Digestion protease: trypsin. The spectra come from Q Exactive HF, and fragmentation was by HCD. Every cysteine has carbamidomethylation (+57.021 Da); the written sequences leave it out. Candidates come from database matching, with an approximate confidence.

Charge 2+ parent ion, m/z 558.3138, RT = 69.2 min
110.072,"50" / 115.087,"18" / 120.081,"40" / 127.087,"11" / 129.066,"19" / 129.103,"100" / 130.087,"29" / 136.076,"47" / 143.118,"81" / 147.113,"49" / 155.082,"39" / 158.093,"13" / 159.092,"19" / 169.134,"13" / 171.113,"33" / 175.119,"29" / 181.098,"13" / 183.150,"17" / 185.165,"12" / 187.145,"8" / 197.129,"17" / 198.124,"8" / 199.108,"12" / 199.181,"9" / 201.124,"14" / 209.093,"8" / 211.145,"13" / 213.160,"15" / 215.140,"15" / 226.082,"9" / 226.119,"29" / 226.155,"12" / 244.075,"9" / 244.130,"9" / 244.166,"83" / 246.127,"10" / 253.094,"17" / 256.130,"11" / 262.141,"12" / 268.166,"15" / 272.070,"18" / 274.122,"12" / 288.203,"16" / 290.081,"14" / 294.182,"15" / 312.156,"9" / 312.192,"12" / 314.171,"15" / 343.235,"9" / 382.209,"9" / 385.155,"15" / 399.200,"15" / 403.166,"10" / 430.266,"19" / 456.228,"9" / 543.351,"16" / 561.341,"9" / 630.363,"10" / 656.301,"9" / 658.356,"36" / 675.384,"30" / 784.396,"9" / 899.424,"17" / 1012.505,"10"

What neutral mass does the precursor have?
1114.613 Da, where the mass equals 2 times (m/z − 1.00728).

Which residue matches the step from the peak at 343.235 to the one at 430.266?
gap=87.031; residue=serine (S); residue mass=87.032

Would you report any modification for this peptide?
No.

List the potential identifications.
AVECIISVPK
Match probability: 99%
Competing matches: none in contention

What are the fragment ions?
147.113 is y1 | 244.166 is y2 | 343.235 is y3 | 430.266 is y4 | 543.351 is y5 | 171.113 is b2 | 129.103 is y1-H2O | 130.087 is y1-NH3 | 226.155 is y2-H2O | 143.118 is a2 | 385.155 is int. ECI-H2O | 403.166 is int. ECI

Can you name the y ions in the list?
y1, y2, y3, y4 and y5.

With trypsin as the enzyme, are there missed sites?
None were missed.

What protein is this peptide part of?
Dynein axonemal heavy chain 5 (Dnah5, Q8VHE6), residues 1034 to 1043.

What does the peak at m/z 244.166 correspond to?
m/z 244.166: y2, the last 2 residues (PK), charge 1+.